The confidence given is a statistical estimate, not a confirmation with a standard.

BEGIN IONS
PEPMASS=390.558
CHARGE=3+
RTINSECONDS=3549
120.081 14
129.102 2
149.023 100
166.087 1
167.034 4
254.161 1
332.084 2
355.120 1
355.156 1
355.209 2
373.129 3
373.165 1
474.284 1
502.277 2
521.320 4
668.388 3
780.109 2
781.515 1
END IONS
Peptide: RPTFFARKF
Estimated probability: 99%
Calculated monoisotopic mass: 1168.6505 Da
Bond coverage: 5 of 8
Precursor neutral mass: 1168.652 Da
Residues the ladder does not order: R1-P2, A6-K8
Fragment annotation: imm. F at 120.081 | y4 at 521.320 | y5 at 668.388 | b4 at 502.277 | b3 at 355.209 | y1 at 166.087 | a4 at 474.284 | b2 at 254.161

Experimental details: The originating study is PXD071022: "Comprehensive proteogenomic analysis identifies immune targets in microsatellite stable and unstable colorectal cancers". Taxonomy: Homo sapiens. Sample details: material: primary tumor tissue (colon); clinical group: mucinous adenocarcinoma; extract: HLA class I peptides (W6/32 immunoprecipitation). Which protease was used? None; the peptides were measured undigested. Mass spectrometer: Orbitrap Ascend.